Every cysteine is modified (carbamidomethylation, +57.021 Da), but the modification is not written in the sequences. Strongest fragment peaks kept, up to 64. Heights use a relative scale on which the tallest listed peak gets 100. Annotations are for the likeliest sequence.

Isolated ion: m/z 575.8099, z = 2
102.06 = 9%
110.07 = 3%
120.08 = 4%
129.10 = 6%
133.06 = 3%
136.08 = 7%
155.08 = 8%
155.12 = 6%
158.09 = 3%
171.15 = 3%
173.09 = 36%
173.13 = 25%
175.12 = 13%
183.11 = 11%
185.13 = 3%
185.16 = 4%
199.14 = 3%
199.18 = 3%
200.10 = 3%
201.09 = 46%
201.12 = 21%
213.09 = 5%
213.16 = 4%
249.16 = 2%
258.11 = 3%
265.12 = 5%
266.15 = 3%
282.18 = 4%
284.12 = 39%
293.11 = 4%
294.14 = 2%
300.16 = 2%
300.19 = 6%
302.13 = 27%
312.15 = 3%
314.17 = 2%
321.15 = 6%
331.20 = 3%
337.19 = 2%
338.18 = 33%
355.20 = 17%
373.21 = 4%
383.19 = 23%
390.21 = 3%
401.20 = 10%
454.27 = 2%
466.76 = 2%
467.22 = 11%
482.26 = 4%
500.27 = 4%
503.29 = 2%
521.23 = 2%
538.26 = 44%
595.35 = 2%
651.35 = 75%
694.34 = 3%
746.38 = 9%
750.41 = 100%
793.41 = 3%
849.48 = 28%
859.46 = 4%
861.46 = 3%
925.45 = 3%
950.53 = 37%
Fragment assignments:
- y(6), 750.41
- y(5), 651.35
- b(2), 201.09
- y(4), 538.26
- b(3)-H2O, 284.12
- y(8), 950.53
- a(2), 173.09
- y(2), 338.18
- y(7), 849.48
- b(3), 302.13
- internal TV-CO, 173.13
- b(4)-H2O, 383.19
- internal TV, 201.12
- y(1), 175.12
- y(3), 467.22
- internal TV-H2O, 183.11
- b(4), 401.20
- immonium E, 102.06
- immonium Y, 136.08
- internal TVV, 300.19
- y(2)-NH3, 321.15
- internal EY-CO, 265.12
- internal VL, 213.16
- internal VL-CO, 185.16
- internal TVV-H2O, 282.18
- b(5)-H2O, 482.26
- a(4), 373.21
- b(5), 500.27
- internal EY, 293.11
- internal LA, 185.13
- y(1)-NH3, 158.09
- internal VV, 199.14
- internal VV-CO, 171.15
- y(4)-NH3, 521.23
- b(6)-H2O, 595.35
- internal LAE, 314.17
- y(8)-H2O(2+), 466.76
ID: AQ[Deamidated]TVVLAEYR
Reliability: 98%
Lower-ranked matches: none found
Molecular formula: C51H83N13O17
Error: +2.0 ppm
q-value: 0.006
Observed mass: 1149.605 Da

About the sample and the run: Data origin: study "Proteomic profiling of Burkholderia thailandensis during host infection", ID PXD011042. Organisms in this study: Homo sapiens and Burkholderia thailandensis. Conditions of this sample: extract: total lysate (input); fraction: gel band 10. Proteolytic enzyme: trypsin. Mass spectrometer used: Q Exactive.